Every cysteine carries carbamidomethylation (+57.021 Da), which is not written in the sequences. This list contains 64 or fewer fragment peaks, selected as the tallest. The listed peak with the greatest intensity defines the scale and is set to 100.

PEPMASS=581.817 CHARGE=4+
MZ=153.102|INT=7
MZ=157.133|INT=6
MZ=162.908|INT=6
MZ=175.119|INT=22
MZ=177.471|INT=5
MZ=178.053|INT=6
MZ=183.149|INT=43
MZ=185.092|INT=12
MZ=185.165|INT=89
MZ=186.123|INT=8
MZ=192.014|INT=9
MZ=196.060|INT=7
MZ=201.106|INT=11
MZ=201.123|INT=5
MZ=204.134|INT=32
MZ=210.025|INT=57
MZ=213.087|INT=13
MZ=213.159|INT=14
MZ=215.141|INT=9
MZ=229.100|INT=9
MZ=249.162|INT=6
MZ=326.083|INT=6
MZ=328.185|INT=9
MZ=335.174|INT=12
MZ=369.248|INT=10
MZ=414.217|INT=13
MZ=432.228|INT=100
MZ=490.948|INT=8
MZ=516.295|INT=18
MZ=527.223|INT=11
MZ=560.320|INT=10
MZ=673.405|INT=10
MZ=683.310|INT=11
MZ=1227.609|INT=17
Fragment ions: 204.134 y(2), 335.174 y(3), 432.228 y(4), 560.320 y(5), 673.405 y(6), 490.948 y(13)³⁺, 213.159 b(2), 328.185 b(3), 186.123 y(2)-H2O, 414.217 y(4)-H2O, 185.165 a(2), 185.092 internal DP-CO, 201.106 internal PM-CO, 213.087 internal DP, 229.100 internal PM
Putative peptide: VLDPLGGSDTHKGFNLLKPMGK, 90%
PTMs: none | Molecular formula: C104H170N28O30S | Bonds covered: 8 of 21 | Residues whose order the peaks leave open: V1-L2, P4-D9, T10-L16, G21-K22

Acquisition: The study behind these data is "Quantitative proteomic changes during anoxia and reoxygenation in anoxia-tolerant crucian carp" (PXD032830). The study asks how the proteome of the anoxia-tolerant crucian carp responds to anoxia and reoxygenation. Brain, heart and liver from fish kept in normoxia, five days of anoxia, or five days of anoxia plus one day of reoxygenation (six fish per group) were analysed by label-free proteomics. Experimental condition: organism: Carassius carassius. Digestion: trypsin. Instrument used: Q Exactive.